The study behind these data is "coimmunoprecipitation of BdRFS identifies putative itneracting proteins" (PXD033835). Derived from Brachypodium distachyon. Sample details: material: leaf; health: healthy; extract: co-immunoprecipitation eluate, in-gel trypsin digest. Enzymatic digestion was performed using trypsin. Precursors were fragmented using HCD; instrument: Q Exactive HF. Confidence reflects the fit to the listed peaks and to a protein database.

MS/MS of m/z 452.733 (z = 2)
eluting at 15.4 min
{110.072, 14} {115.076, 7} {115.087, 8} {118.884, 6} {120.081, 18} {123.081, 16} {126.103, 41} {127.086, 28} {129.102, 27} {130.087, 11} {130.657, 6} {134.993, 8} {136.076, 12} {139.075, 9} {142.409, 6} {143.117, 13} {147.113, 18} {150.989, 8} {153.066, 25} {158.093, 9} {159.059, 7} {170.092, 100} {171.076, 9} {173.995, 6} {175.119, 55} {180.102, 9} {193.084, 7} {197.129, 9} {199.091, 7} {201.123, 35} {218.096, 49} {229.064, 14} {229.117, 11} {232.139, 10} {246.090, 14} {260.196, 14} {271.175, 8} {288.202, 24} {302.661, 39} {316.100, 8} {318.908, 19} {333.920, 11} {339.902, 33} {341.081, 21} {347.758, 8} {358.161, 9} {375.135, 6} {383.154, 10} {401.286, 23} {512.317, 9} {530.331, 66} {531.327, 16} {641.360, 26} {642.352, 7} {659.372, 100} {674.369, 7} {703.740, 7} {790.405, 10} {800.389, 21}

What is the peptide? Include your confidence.
#1 NMELEIR (fairly high)

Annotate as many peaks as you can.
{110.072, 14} [n/a] {115.076, 7} [n/a] {115.087, 8} [n/a] {118.884, 6} [n/a] {120.081, 18} [n/a] {123.081, 16} [n/a] {126.103, 41} [n/a] {127.086, 28} [n/a] {129.102, 27} [n/a] {130.087, 11} [n/a] {130.657, 6} [n/a] {134.993, 8} [n/a] {136.076, 12} [n/a] {139.075, 9} [n/a] {142.409, 6} [n/a] {143.117, 13} [n/a] {147.113, 18} [n/a] {150.989, 8} [n/a] {153.066, 25} [n/a] {158.093, 9} [y1-NH3] {159.059, 7} [n/a] {170.092, 100} [n/a] {171.076, 9} [n/a] {173.995, 6} [n/a] {175.119, 55} [y1] {180.102, 9} [n/a] {193.084, 7} [n/a] {197.129, 9} [n/a] {199.091, 7} [n/a] {201.123, 35} [n/a] {218.096, 49} [a2] {229.064, 14} [b2-NH3] {229.117, 11} [n/a] {232.139, 10} [n/a] {246.090, 14} [b2] {260.196, 14} [n/a] {271.175, 8} [y2-NH3] {288.202, 24} [y2] {302.661, 39} [n/a] {316.100, 8} [n/a] {318.908, 19} [n/a] {333.920, 11} [n/a] {339.902, 33} [n/a] {341.081, 21} [n/a] {347.758, 8} [n/a] {358.161, 9} [n/a] {375.135, 6} [b3] {383.154, 10} [n/a] {401.286, 23} [n/a] {512.317, 9} [y4-H2O] {530.331, 66} [y4] {531.327, 16} [n/a] {641.360, 26} [y5-H2O] {642.352, 7} [y5-NH3] {659.372, 100} [y5] {674.369, 7} [n/a] {703.740, 7} [n/a] {790.405, 10} [y6] {800.389, 21} [n/a]

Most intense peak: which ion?
The signal at m/z 659.372 is annotated y5: the last 5 residues (ELEIR), charge 1+.

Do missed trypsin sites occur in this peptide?
None were missed.

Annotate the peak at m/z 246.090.
The ion b2 gives the peak at m/z 246.090; it corresponds to the first 2 residues (NM), charge 1+.

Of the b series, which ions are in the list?
b2 and b3.